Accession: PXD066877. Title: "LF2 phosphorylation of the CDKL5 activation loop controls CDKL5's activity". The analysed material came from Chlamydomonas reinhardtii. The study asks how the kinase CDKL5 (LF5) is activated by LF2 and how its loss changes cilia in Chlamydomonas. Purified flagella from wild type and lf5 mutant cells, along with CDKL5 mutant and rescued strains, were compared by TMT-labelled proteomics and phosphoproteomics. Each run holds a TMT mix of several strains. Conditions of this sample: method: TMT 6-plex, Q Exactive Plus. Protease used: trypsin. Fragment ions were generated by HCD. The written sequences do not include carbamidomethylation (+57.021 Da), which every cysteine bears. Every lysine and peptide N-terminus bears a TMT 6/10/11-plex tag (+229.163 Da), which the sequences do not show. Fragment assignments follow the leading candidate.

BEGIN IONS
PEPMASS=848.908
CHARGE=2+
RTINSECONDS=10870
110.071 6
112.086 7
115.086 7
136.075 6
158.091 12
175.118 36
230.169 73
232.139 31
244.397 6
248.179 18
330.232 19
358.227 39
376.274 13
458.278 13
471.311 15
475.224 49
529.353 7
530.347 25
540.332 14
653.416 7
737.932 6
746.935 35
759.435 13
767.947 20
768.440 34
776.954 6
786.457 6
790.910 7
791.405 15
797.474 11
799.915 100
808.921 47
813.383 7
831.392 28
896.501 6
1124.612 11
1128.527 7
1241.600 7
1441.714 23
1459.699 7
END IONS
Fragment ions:
112.086,R-NH3 immonium
158.091,y1-NH3
175.118,y1
230.169,intact tag
232.139,y2
330.232,a1
358.227,b1
471.311,b2
475.224,y4
540.332,b3-H3PO4
653.416,b4-H3PO4
768.440,b5-H3PO4
799.915,parent-H3PO4++
813.383,y7-H2O
831.392,y7
896.501,b6-H3PO4
1124.612,b8-H3PO4
1128.527,y10-H3PO4
1241.600,y11-H3PO4
Peptide matches: {"QLS(+79.97)IDQLDNEGR": 0.99}
Mods: phosphorylation on S3
Chemical formula: C64[13C]4H115N19[15N]O28P
Calculated mass: 1695.8032 Da
Backbone bonds with an ion: 6 of 11
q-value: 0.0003
Taxon: Chlamydomonas reinhardtii
Measured neutral mass: 1695.801 Da